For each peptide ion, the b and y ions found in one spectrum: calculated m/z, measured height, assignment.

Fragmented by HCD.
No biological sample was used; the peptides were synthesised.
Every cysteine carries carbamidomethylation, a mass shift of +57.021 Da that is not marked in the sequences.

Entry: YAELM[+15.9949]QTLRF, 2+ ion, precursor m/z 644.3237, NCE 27
```
{1124.577, 0.270} = y9+
{1122.561, 0.020} = b9+
{1053.540, 0.710} = y8+
{966.460, 0.030} = b8+
{924.497, 0.610} = y7+
{853.376, 0.020} = b7+
{811.413, 0.810} = y6+
{752.328, 0.030} = b6+
{664.378, 0.620} = y5+
{624.270, 0.080} = b5+
{562.792, 0.130} = y9++
{561.784, 0.190} = b9++
{536.319, 0.360} = y4+
{527.273, 0.070} = y8++
{477.234, 0.110} = b4+
{462.752, 0.150} = y7++
{435.271, 0.200} = y3+
{406.210, 0.100} = y6++
{364.150, 0.690} = b3+
{322.187, 0.360} = y2+
{235.108, 1.000} = b2+
{166.086, 0.170} = y1+
```

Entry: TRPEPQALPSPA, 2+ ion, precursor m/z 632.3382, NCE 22
```
{1077.569, 0.420} = b10+
{1006.520, 0.090} = y10+
{893.484, 1.000} = b8+
{780.400, 0.130} = b7+
{709.363, 0.030} = b6+
{587.814, 0.030} = b11++
{539.288, 0.090} = b10++
{495.772, 0.060} = b9++
{484.277, 0.090} = y5+
{447.246, 0.100} = b8++
{390.704, 0.040} = b7++
{371.193, 0.650} = y4+
{274.140, 0.020} = y3+
{258.156, 0.070} = b2+
{187.108, 0.540} = y2+
```

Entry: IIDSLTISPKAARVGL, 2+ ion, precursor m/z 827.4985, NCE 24
```
{1427.822, 0.140} = y14+
{1312.795, 0.050} = y13+
{1225.763, 0.060} = y12+
{1139.667, 0.050} = b11+
{1112.679, 0.550} = y11+
{1011.631, 0.410} = y10+
{898.547, 1.000} = y9+
{843.482, 0.080} = b8+
{811.515, 0.710} = y8+
{770.956, 0.290} = y15++
{761.951, 0.070} = b15++
{756.450, 0.100} = b7+
{733.440, 0.120} = b14++
{714.414, 0.640} = y14++
{683.906, 0.160} = b13++
{656.901, 0.490} = y13++
{643.366, 0.250} = b6+
{613.385, 0.070} = y12++
{586.367, 0.090} = y6+
{556.843, 0.200} = y11++
{542.318, 0.120} = b5+
{515.330, 0.050} = y5+
{506.319, 0.030} = y10++
{449.777, 0.030} = y9++
{444.293, 0.060} = y4+
{429.234, 0.250} = b4+
{342.202, 0.110} = b3+
{227.175, 0.110} = b2+
```

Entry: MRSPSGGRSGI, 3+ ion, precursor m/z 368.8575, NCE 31
```
{730.384, 0.020} = y8+
{633.331, 0.390} = y7+
{559.266, 0.030} = b5+
{546.299, 1.000} = y6+
{489.278, 0.210} = y5+
{487.262, 0.170} = y10++
{472.234, 0.020} = b4+
{458.725, 0.020} = b9++
{432.257, 0.030} = y4+
{415.208, 0.080} = b8++
{375.181, 0.520} = b3+
{288.149, 0.250} = b2+
{276.155, 0.030} = y3+
{236.620, 0.020} = b4++
{189.123, 0.030} = y2+
{188.094, 0.050} = b3++
{132.102, 0.060} = y1+
```

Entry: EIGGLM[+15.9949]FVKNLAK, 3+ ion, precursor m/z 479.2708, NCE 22
```
{597.339, 1.000} = y11++
{568.828, 0.100} = y10++
{540.318, 0.090} = y9++
{483.776, 0.100} = y8++
{410.258, 0.010} = y7++
{243.134, 0.020} = b2+
```

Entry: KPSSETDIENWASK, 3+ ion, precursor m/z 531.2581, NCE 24
```
{1101.506, 0.030} = b10+
{987.463, 0.040} = b9+
{962.458, 0.080} = y8+
{858.420, 0.230} = b8+
{847.431, 0.150} = y7+
{745.336, 1.000} = b7+
{734.347, 0.840} = y6+
{679.815, 0.020} = b12++
{644.296, 0.020} = b11++
{630.309, 0.090} = b6+
{605.304, 0.500} = y5+
{551.257, 0.030} = b10++
{532.256, 0.020} = y9++
{529.262, 0.150} = b5+
{494.235, 0.060} = b9++
{491.261, 0.110} = y4+
{481.733, 0.010} = y8++
{429.714, 0.050} = b8++
{424.219, 0.180} = y7++
{400.219, 0.020} = b4+
{373.172, 0.170} = b7++
{367.677, 0.040} = y6++
{315.658, 0.030} = b6++
{313.187, 0.020} = b3+
{305.182, 0.100} = y3+
{303.156, 0.030} = y5++
{234.145, 0.130} = y2+
{226.155, 0.020} = b2+
{147.113, 0.080} = y1+
```

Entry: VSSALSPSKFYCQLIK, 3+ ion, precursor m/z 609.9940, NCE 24
```
{1283.682, 0.020} = y10+
{971.502, 0.020} = y7+
{864.953, 0.640} = y15++
{824.433, 0.020} = y6+
{821.437, 1.000} = y14++
{777.921, 0.190} = y13++
{742.403, 0.290} = y12++
{685.860, 0.470} = y11++
{661.370, 0.030} = y5+
{642.346, 0.250} = b7+
{458.261, 0.030} = b5+
{345.177, 0.030} = b4+
{274.140, 0.010} = b3+
{260.197, 0.020} = y2+
{187.108, 0.260} = b2+
{147.113, 0.030} = y1+
```

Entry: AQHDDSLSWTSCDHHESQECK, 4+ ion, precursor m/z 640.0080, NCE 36
```
{1416.527, 0.080} = y11+
{1054.437, 0.260} = y8+
{917.378, 0.530} = y7+
{895.846, 0.200} = y14++
{854.364, 0.250} = b8+
{852.331, 0.160} = y13++
{780.319, 0.420} = y6+
{767.332, 0.320} = b7+
{759.291, 1.000} = y12++
{708.767, 0.700} = y11++
{665.251, 0.190} = y10++
{654.248, 0.970} = b6+
{651.277, 0.420} = y5+
{567.216, 0.240} = b5+
{564.245, 0.060} = y4+
{527.722, 0.440} = y8++
{452.189, 0.180} = b4+
{436.186, 0.170} = y3+
{427.686, 0.060} = b8++
{337.162, 0.270} = b3+
{307.143, 0.910} = y2+
{200.103, 0.100} = b2+
{147.113, 0.380} = y1+
```

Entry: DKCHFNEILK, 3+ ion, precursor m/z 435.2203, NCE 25
```
{1044.457, 0.200} = b8+
{931.373, 0.200} = b7+
{900.494, 0.030} = y7+
{802.330, 0.030} = b6+
{763.435, 0.280} = y6+
{616.366, 0.470} = y5+
{594.813, 0.120} = y9++
{579.274, 0.290} = b9++
{541.219, 0.480} = b4+
{530.766, 1.000} = y8++
{522.732, 0.890} = b8++
{502.324, 0.200} = y4+
{466.190, 0.760} = b7++
{450.751, 0.140} = y7++
{404.160, 0.030} = b3+
{401.669, 0.170} = b6++
{382.221, 0.220} = y6++
{373.281, 0.150} = y3+
{344.647, 0.140} = b5++
{271.113, 0.260} = b4++
{260.197, 0.290} = y2+
{244.129, 0.080} = b2+
{147.113, 0.760} = y1+
```